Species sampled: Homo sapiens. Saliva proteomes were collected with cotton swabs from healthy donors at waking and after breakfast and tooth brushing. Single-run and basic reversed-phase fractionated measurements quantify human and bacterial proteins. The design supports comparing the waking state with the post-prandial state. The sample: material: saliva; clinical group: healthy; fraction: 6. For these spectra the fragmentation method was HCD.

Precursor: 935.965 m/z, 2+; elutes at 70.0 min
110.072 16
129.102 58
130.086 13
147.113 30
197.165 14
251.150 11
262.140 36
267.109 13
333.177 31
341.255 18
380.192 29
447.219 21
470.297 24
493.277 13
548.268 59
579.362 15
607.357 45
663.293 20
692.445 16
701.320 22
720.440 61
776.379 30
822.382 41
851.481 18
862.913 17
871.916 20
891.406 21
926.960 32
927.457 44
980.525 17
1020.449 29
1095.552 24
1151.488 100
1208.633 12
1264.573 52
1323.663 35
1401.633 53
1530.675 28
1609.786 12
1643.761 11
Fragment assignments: 110.072 immonium H, 129.102 y1-H2O, 130.086 y1-NH3, 147.113 y1, 251.150 HI internal, 262.140 y2, 267.109 EH internal, 333.177 y3, 341.255 b3, 380.192 IEH internal, 447.219 y4, 470.297 b4, 493.277 IEHI internal, 548.268 y5, 579.362 a5, 607.357 b5, 663.293 y6, 692.445 a6, 701.320 y12++, 720.440 b6, 776.379 y7, 822.382 y14++, 851.481 b7, 862.913 b15++, 871.916 y15++, 891.406 y8, 926.960 p-H2O++, 927.457 p-NH3++, 980.525 b8, 1020.449 y9, 1095.552 b9, 1151.488 y10, 1208.633 b10, 1264.573 y11, 1323.663 b11, 1401.633 y12, 1530.675 y13, 1609.786 b14, 1643.761 y14
Possible identities:
- KVIEHIMEDLDTNADK, probability 99%
Mods: none
Share of listed intensity explained: 99%
Species: Homo sapiens